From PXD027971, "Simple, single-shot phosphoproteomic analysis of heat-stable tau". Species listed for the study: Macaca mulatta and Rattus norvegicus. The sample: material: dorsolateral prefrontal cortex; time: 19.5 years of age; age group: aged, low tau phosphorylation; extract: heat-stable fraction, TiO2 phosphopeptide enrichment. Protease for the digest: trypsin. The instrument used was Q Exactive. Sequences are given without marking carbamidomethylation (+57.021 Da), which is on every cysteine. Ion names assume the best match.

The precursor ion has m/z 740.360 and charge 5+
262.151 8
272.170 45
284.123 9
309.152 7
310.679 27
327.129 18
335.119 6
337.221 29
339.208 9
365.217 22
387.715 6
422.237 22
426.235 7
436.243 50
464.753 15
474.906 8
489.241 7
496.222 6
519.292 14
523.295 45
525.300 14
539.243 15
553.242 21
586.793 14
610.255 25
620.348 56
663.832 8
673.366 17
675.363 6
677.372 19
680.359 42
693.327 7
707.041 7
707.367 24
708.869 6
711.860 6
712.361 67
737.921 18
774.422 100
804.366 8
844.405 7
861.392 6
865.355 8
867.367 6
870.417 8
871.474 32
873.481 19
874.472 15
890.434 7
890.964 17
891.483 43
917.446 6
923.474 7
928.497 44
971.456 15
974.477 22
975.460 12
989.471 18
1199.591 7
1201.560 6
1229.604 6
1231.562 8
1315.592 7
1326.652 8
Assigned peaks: 272.170: y2; 523.295: y5; 262.151: y5 2+; 620.348: y6; 310.679: y6 2+; 677.372: y7; 774.422: y8; 387.715: y8 2+; 871.474: y9; 436.243: y9 2+; 928.497: y10; 464.753: y10 2+; 586.793: y12 2+; 1229.604: y13; 1326.652: y14; 663.832: y14 2+; 712.361: y15 2+; 989.471: b9; 1201.560: b11; 1315.592: b12; 680.359: y15-CH4SO 2+; 525.300: b5-H3PO4; 870.417: b8-H2O; 891.483: b9-H3PO4; 971.456: b9-H2O; 284.123: internal PAD; 309.152: internal GPPG; 327.129: internal PDN; 365.217: internal PGPL; 422.237: internal PGPLG; 496.222: internal PPGPM(+15.99); 519.292: internal PGPLGP; 539.243: internal PADSPA; 553.242: internal PPGPM(+15.99)G
Possible peptides:
* EKVVS(+79.97)PPATPDNPADSPAPGPLGPPGPM(+15.99)GPPGPPGPPR (prob. 0.90)
Theoretical neutral mass: 3696.7647 Da
Intensity explained: 71%
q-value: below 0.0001
Neutral mass: 3696.764 Da
Residues whose order the peaks leave open: E1-T9, P10-D11, P13-G23, P27-M28, P34-P36, P37-R38